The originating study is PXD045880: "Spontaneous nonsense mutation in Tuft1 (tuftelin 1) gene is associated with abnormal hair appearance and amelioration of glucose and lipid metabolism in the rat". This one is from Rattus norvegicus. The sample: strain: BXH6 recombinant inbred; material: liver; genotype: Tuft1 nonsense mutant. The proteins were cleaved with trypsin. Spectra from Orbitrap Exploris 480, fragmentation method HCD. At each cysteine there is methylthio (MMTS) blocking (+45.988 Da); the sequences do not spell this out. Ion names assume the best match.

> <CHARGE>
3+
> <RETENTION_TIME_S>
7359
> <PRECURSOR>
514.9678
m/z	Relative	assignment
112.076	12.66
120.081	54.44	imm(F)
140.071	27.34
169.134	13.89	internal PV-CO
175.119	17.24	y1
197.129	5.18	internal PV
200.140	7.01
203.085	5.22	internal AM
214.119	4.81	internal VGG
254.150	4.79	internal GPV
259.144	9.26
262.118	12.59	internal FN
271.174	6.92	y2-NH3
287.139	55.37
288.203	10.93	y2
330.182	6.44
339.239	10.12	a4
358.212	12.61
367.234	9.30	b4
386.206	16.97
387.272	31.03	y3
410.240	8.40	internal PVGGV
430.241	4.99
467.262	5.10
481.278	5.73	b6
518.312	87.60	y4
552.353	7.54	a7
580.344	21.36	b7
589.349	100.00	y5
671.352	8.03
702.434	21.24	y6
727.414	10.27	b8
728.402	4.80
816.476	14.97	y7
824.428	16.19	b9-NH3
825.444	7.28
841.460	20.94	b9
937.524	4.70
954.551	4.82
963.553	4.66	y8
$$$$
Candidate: LGPVGGVFNLAMVLR
Probability correct: 99%
Modified residues: none
Calculated mass: 1541.8752 Da
Intensity explained: 73%
Bonds covered: 10 of 14
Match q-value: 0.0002
Protein: Fatty acid synthase (Fasn, P12785)
Taxon: Rattus norvegicus
Measured neutral mass: 1541.882 Da
Residues the ladder does not order: L1-V4